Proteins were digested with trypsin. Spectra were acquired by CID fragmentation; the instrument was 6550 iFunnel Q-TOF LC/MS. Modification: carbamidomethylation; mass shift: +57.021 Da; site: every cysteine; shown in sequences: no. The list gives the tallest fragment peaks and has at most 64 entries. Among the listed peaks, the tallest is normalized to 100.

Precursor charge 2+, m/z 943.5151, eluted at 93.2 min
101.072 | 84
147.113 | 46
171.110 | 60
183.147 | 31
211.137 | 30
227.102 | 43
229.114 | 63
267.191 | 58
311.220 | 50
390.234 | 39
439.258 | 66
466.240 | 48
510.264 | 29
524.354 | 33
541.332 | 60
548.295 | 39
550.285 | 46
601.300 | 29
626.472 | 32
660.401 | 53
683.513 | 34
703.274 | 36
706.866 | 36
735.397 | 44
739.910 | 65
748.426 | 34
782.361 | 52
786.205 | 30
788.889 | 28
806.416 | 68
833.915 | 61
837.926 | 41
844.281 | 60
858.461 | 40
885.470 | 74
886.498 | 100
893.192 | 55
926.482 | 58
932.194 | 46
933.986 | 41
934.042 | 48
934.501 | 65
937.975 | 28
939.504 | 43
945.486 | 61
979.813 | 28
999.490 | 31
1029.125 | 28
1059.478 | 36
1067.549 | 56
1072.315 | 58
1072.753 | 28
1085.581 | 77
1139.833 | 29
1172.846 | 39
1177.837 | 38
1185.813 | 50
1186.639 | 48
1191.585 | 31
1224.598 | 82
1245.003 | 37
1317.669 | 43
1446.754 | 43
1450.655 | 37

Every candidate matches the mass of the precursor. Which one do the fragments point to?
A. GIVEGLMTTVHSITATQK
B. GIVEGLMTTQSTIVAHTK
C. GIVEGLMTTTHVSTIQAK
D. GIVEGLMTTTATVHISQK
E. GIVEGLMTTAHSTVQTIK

The peptide is GIVEGLMTTVHSITATQK (A). Totals of matched b and y ions: 10 for A, 6 for B, 6 for C, 7 for D and 6 for E.

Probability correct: 0.99
Marked peaks: 147.113 y1 | 548.295 y5 | 748.426 y7 | 885.470 y8 | 1085.581 y10 | 1186.639 y11 | 1317.669 y12 | 858.461 y16^2+ | 171.110 b2 | 806.416 b16^2+ | 706.866 y13-H2O^2+ | 735.397 y14-H2O^2+ | 934.501 precursor-H2O^2+